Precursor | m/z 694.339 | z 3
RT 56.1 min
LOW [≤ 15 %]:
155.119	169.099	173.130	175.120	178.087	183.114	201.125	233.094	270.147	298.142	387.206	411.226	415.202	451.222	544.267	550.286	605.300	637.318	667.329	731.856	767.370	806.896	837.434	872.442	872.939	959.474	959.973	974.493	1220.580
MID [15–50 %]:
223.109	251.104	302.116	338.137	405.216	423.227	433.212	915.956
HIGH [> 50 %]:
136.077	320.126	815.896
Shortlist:
#1 YSSIPAEIMDHSISPFMR: firm, 99%
Explained intensity: 85%
Protein: Sulfotransferase 1C4 (SULT1C4, O75897)
Species: Homo sapiens
Observed mass: 2079.995 Da
Stretches of unproven order: I8-D10, S12-I13, P15-M17
Matched peaks: immonium Y (136.077); PA internal (169.099); SI-CO internal (173.130); y1 (175.120); SI-H2O internal (183.114); SI internal (201.125); a2 (223.109); b2-H2O (233.094); b2 (251.104); PAE internal (298.142); b3-H2O (320.126); b3 (338.137); IPAE internal (411.226); a4 (423.227); b4-H2O (433.212); b4 (451.222); y4 (550.286); y5 (637.318); y11++ (667.329); y12++ (731.856); y13++ (767.370); y14-H2O++ (806.896); y14++ (815.896); y7 (837.434); y15++ (872.442); y16++ (915.956); y17++ (959.474); y17++ isotope (959.973); y8 (974.493)

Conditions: organism=Homo sapiens. The spectra were recorded with HCD fragmentation.